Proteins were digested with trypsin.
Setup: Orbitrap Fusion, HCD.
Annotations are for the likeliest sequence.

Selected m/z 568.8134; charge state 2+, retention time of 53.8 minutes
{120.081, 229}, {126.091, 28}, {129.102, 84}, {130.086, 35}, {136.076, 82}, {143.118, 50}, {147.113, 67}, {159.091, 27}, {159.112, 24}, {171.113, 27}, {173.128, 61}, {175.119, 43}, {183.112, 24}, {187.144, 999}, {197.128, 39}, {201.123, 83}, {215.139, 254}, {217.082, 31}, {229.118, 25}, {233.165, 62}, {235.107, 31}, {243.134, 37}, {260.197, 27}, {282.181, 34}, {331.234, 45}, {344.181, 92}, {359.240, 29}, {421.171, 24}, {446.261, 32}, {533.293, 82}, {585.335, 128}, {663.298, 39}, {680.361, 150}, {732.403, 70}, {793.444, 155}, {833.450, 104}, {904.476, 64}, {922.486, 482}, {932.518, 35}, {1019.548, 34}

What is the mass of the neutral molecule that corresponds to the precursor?
Using (m/z − 1.00728) × 2, the mass is 1135.612 Da.

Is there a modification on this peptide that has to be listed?
No, there is none to report.

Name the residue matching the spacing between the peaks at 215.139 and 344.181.
It works out to 129.042, which fits glutamate (E) (residue mass 129.043).

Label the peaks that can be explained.
imm F: 120.081
y1-H2O: 129.102
y1-NH3: 130.086
y1: 147.113
a2: 187.144
b2-H2O: 197.128
b2: 215.139
int(FS): 235.107
int(IE): 243.134
y2: 260.197
y3: 331.234
b3: 344.181
int(FSDA): 421.171
y4: 446.261
y5: 533.293
y6: 680.361
y7: 793.444
y8-H2O: 904.476
y8: 922.486

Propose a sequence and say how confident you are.
TIELFSDALK
Conf.: secure, 99%
Could also be: none

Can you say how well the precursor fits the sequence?
With a calculated m/z of 568.8135, the error comes to -0.2 ppm.

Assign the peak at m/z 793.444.
Peak m/z 793.444 -> y7: the last 7 residues (LFSDALK), charge 1+.

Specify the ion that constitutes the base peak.
The peak at m/z 187.144 is the ion a2, which here means the first 2 residues (TI), charge 1+, minus CO.